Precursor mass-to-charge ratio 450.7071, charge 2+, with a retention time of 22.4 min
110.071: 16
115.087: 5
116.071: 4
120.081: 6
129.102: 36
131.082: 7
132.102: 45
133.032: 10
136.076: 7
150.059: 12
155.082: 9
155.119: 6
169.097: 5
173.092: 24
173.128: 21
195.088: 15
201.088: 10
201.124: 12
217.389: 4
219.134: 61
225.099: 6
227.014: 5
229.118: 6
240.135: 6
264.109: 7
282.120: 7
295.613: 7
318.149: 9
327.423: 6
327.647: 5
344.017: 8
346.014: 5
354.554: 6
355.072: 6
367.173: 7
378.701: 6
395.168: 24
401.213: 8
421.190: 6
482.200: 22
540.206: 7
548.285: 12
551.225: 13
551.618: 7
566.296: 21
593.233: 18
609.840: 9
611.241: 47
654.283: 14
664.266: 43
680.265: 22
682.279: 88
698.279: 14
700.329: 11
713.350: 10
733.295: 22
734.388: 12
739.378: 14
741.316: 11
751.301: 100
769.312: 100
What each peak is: 132.102 = y1, 219.134 = y2, 700.329 = y7, 201.088 = b2, 395.168 = b4, 482.200 = b5, 611.241 = b6, 682.279 = b7, 769.312 = b8, 201.124 = y2-H2O, 593.233 = b6-H2O, 664.266 = b7-H2O, 751.301 = b8-H2O, 173.092 = a2, 367.173 = a4, 654.283 = a7, 741.316 = a8, 195.088 = int GH, 225.099 = int HS, 264.109 = int GHS-H2O, 282.120 = int GHS, 110.071 = immonium H
Top candidate: AEGHSEASL - very high
Mods: none; Chemical formula: C36H57N11O16; Error: +1.3 ppm; Taxon: Homo sapiens; Precursor neutral mass: 899.400 Da; Order not shown by the fragments: A1-E2, G3-H4

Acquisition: Species of origin: Homo sapiens. Conditions of this sample: material: primary tumor tissue (large intestine); clinical group: colorectal adenocarcinoma; extract: HLA class I peptides (W6/32 immunoprecipitation). Which protease was used? None; the peptides were measured undigested. Acquisition was done on Orbitrap Ascend.